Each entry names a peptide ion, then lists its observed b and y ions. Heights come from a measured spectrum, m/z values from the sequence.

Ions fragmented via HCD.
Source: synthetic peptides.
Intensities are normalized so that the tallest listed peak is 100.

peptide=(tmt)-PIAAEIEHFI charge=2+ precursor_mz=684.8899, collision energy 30
279.170	7	y2
416.229	15	y3
440.307	2	b2
511.344	3	b3
545.272	3	y4
545.808	100	b8^2+
582.381	4	b4
619.343	34	b9^2+
658.356	2	y5
711.424	18	b5
824.508	12	b6
929.473	1	y8
953.551	54	b7
1090.609	3	b8

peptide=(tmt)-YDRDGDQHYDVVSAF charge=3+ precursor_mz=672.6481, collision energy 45
166.086	45	y1
237.123	8	y2
390.198	6	b4^2+
393.234	4	b1
418.709	2	b5^2+
476.222	100	b6^2+
508.260	14	b2
540.251	64	b7^2+
608.781	42	b8^2+
690.312	5	b9^2+
747.826	39	b10^2+
951.437	17	b6
1079.495	6	b7

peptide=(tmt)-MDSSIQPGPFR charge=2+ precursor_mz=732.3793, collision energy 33
175.119	52	y1
361.211	34	b1
419.240	7	y3
476.238	100	b2
563.270	11	b3
573.314	53	y5
650.302	48	b4
763.386	51	b5
891.444	85	b6
901.489	11	y8
988.521	70	y9
1045.519	16	b8
1103.548	21	y10
1289.640	7	b10

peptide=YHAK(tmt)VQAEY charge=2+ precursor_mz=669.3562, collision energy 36
182.081	6	y1
301.130	100	b2
365.216	50	b4^2+
372.167	29	b3
414.750	29	b5^2+
478.779	24	b6^2+
514.298	11	b7^2+
578.819	12	b8^2+
587.825	21	y8^2+
729.424	23	b4
828.493	10	b5
956.552	5	b6
966.546	25	y6
1037.583	64	y7

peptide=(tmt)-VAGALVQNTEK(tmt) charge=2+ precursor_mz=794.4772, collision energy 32
329.239	100	b1
376.276	75	y1
400.276	59	b2
457.297	34	b3
505.318	34	y2
528.334	83	b4
606.366	31	y3
630.361	2	y10^2+
641.418	95	b5
720.409	53	y4
740.487	74	b6
848.468	68	y5
868.545	34	b7
947.536	58	y6
982.588	21	b8
1060.620	35	y7
1083.636	12	b9
1131.657	12	y8
1188.679	47	y9
1212.679	22	b10
1259.716	83	y10